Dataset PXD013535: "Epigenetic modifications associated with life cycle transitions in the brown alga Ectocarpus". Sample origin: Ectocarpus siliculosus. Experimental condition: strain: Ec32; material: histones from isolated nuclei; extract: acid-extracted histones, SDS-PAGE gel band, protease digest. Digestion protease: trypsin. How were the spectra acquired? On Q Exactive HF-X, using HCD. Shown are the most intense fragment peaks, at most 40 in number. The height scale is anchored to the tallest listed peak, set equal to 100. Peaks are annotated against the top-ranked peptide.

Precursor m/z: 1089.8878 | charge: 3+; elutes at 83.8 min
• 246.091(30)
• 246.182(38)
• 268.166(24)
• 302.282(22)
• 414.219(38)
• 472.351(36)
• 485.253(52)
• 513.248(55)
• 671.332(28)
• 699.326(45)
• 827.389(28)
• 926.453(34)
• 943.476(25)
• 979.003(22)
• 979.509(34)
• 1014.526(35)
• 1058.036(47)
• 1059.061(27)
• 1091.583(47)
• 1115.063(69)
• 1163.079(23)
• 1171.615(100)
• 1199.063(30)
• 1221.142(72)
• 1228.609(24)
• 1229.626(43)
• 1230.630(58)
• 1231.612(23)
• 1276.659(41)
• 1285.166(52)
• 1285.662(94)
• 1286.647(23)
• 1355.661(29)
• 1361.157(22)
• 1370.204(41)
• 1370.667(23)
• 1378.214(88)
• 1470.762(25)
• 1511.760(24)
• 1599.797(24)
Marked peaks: 246.182 y2, 472.351 y4, 943.476 y17(2+), 979.003 y18(2+), 1014.526 y19(2+), 1058.036 y20(2+), 1115.063 y21(2+), 1171.615 y22(2+), 1221.142 y23(2+), 1285.166 y24(2+), 1378.214 y25(2+), 246.091 b2, 513.248 b5, 699.326 b6, 827.389 b7, 926.453 b8, 1511.760 b28(2+), 1163.079 y22-NH3(2+), 1276.659 y24-NH3(2+), 485.253 a5, 671.332 a6, 268.166 int GPI, 979.509 y18(2+) M+1, 1285.662 y24(2+) M+1
First choice: AC(pam)GPIWQVLNSAATNAENNNGLNKEDLIVK [low]